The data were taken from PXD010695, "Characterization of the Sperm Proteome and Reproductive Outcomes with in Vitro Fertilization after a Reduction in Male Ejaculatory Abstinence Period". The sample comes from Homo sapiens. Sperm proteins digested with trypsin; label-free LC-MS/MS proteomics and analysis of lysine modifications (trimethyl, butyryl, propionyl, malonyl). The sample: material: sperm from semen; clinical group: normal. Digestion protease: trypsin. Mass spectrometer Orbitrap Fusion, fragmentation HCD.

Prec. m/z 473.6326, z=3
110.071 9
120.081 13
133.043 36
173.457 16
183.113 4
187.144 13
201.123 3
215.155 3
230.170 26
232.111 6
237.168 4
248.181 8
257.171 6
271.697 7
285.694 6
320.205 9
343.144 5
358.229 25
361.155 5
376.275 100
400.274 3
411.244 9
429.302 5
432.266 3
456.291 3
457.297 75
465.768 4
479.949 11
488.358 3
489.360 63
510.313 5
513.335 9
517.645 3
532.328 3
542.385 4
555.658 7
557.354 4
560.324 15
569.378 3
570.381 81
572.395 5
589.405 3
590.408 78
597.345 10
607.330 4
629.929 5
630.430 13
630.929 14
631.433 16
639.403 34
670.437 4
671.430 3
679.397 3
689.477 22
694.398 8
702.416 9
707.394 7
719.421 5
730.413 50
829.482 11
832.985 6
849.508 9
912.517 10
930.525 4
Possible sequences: {"[TMT6plex]-QVIC[Carbamidomethyl]VTLK[TMT6plex]": "secure"}
Modified residues: a TMT 6/10/11-plex tag on the N-terminus, carbamidomethylation on C4 and a TMT 6/10/11-plex tag on K8
Mass error: +1.9 ppm
Bond coverage: 7 of 7
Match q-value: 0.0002
Source protein: Parkin coregulated gene protein (PACRG, Q96M98)
Position in protein: 163-170
Taxon: Homo sapiens
Observed mass: 1417.876 Da
Order not fixed by the main ion series: none
Fragment assignments: y1 = 376.275; b3 = 570.381; y3 = 590.408; b2 = 457.297; y2 = 489.360; b4 = 730.413; immonium C(cam) = 133.043; intact tag = 230.170; b1 = 358.229; y4 = 689.477; b5 = 829.482; b6-H2O = 912.517; a4 = 702.416; y5 = 849.508; a2 = 429.302; int(C[Carbamidomethyl]VT-H2O) = 343.144; y3-H2O = 572.395; int(C[Carbamidomethyl]VT) = 361.155; a3 = 542.385; int(VT-H2O) = 183.113; b6 = 930.525; int(VT) = 201.123